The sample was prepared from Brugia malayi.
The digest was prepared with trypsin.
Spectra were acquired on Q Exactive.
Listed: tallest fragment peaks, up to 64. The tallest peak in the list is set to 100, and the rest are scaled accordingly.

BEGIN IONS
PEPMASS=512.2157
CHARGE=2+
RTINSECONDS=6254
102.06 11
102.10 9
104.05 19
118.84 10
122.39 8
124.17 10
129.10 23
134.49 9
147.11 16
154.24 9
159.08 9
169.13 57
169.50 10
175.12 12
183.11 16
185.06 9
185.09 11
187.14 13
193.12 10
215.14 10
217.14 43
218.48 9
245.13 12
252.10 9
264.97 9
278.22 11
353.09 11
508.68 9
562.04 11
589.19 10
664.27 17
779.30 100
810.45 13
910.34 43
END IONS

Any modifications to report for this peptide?
None.

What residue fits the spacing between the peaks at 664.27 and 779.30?
A difference of 115.03 is observed; it matches aspartate (D), residue mass 115.03.

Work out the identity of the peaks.
y1 (175.12); y5 (664.27); y6 (779.30); y7 (910.34); b2 (245.13); a2 (217.14); Imm-E (102.06); Imm-M (104.05)

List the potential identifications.
IMDDEMNR, 0.98

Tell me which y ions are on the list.
y1, y5, y6 and y7.

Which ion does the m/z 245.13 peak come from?
m/z 245.13 is assigned as b2, that is, the first 2 residues (IM), charge 1+.

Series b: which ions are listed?
b2.